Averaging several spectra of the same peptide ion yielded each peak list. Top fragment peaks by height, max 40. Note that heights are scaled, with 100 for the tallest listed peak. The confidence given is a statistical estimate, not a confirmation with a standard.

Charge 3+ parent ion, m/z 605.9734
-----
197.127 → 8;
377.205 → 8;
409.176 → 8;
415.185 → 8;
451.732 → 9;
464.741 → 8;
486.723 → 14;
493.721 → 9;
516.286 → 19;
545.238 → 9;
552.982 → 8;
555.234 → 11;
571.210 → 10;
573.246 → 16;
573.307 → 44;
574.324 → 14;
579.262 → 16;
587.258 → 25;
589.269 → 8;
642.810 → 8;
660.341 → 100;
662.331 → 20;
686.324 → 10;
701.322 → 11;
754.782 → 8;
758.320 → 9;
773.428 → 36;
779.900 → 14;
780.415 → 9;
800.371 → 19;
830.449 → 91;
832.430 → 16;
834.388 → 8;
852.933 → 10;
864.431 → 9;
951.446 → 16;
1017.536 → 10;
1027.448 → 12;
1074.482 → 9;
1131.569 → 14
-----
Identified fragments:
| m/z | ion |
|---|---|
| 516.286 | y4 |
| 573.307 | y5 |
| 660.341 | y6 |
| 773.428 | y7 |
| 830.449 | y8 |
| 779.900 | y14 2+ |
| 587.258 | b6 |
| 686.324 | b7 |
| 800.371 | b8 |
Likeliest peptide: ISGEEAVNWGLSGPMLR [99%]
Elemental formula: C79H126N22O25S
Monoisotopic mass: 1814.8985 Da
Intensity explained: 52%
Protein match: NAD(P)H-quinone oxidoreductase subunit H, chloroplastic (ndhH, P25709)
Residues: 209-225
Order not fixed by the main ion series: I1-G3, E4-A6, P14-R17

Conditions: Taxon: Zea mays. How were the ions fragmented? By CID.